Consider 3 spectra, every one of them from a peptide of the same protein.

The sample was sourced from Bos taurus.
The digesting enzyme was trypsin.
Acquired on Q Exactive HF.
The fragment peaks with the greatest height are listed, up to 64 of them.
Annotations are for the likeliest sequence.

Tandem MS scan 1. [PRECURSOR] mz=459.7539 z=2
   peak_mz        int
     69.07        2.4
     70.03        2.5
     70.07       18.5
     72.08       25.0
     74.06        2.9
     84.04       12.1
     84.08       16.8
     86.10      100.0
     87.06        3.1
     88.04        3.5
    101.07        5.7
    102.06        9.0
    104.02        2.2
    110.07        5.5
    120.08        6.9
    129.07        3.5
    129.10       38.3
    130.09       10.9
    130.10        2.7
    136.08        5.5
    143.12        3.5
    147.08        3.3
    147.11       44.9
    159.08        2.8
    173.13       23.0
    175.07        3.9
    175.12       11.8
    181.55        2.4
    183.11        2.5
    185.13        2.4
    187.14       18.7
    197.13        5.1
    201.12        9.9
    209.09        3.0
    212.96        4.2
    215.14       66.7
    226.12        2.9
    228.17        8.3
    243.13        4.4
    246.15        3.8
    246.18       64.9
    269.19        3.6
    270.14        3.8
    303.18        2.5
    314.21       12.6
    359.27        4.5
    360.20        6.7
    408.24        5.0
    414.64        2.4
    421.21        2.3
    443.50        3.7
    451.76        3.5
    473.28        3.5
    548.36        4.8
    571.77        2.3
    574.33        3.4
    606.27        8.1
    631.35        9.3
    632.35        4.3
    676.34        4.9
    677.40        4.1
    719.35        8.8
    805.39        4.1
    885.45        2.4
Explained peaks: {"74.06": "Imm-T", "86.10": "Imm-L/I", "147.08": "a2", "175.07": "b2", "175.12": "y1", "246.15": "y2", "270.14": "b3-H2O", "303.18": "y3", "360.20": "y4", "473.28": "y5", "574.33": "y6", "631.35": "y7"}
Putative peptide: SSLGTLGGAR (very high, 99%)

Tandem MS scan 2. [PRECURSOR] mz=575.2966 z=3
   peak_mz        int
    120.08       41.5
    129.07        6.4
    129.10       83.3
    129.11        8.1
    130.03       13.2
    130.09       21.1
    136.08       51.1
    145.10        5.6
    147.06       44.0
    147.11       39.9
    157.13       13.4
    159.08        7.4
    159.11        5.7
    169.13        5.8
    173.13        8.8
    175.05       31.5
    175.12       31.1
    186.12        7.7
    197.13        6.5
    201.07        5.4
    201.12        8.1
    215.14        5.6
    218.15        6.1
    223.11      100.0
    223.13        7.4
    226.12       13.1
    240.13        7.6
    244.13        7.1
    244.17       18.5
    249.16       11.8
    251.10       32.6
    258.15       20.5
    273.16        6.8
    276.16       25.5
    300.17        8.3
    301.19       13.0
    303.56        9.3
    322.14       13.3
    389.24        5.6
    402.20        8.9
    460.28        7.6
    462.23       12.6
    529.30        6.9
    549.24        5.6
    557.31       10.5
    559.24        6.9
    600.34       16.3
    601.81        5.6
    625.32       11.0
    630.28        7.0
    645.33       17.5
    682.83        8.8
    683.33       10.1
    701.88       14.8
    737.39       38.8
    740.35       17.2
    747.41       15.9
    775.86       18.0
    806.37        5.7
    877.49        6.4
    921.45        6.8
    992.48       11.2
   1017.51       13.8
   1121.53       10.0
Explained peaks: {"129.10": "y1-H2O", "130.09": "y1-NH3", "136.08": "Imm-Y", "147.11": "y1", "223.11": "a2", "251.10": "b2", "258.15": "y2-H2O", "273.16": "int SGK", "276.16": "y2", "322.14": "b3", "389.24": "y3", "460.28": "y4", "601.81": "y11++", "645.33": "y12++", "701.88": "y13++", "737.39": "y14++", "1017.51": "y9"}
Putative peptide: SYALSGKEEAEVALEK (very high, 99%)

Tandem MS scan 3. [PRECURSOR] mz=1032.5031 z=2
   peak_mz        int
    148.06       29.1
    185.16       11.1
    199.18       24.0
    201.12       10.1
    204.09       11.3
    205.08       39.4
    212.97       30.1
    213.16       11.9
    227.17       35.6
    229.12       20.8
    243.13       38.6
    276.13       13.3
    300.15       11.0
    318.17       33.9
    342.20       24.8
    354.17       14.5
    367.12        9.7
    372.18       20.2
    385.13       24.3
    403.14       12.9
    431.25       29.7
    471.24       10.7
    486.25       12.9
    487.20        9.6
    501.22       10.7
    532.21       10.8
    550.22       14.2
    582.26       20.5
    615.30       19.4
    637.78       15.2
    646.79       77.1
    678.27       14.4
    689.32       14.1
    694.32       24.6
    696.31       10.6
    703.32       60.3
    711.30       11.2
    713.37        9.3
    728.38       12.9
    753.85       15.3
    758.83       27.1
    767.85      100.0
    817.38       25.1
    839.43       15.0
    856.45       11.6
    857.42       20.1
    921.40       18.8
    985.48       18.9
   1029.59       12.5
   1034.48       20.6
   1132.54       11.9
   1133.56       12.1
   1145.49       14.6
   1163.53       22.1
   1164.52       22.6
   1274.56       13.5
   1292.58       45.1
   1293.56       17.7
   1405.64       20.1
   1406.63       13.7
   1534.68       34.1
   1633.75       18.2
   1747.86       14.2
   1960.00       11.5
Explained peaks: {"148.06": "y1", "185.16": "int VI-CO", "199.18": "int IL-CO", "201.12": "int DL-CO", "205.08": "y2", "213.16": "int VI", "227.17": "int IL", "229.12": "int DL", "243.13": "int LE", "276.13": "int FQ", "300.15": "y3-H2O", "318.17": "y3", "342.20": "int LEV", "372.18": "int LEE", "385.13": "b4-H2O", "403.14": "b4", "431.25": "y4", "471.24": "int ELEV", "486.25": "int KDLE", "487.20": "int DLEE", "501.22": "int EELE", "532.21": "b5-H2O", "550.22": "b5", "582.26": "b10++", "637.78": "b11-H2O++", "646.79": "b11++", "678.27": "b6", "694.32": "b12-H2O++", "703.32": "b12++", "758.83": "b13-H2O++", "767.85": "b13++", "817.38": "b14++", "921.40": "b8", "1034.48": "b9", "1145.49": "b10-H2O", "1163.53": "b10", "1274.56": "b11-H2O", "1292.58": "b11", "1405.64": "b12", "1534.68": "b13", "1633.75": "b14"}
Putative peptide: EDSAFQKDLEELEVILGE (very high, 99%)

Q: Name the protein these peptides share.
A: Regulator of microtubule dynamics protein 3 (RMDN3, Q1JQC5).

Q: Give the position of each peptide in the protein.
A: SSLGTLGGAR (2-11), SYALSGKEEAEVALEK (300-315), EDSAFQKDLEELEVILGE (454-471).

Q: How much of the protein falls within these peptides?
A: Covered residues: 44/471 (9%).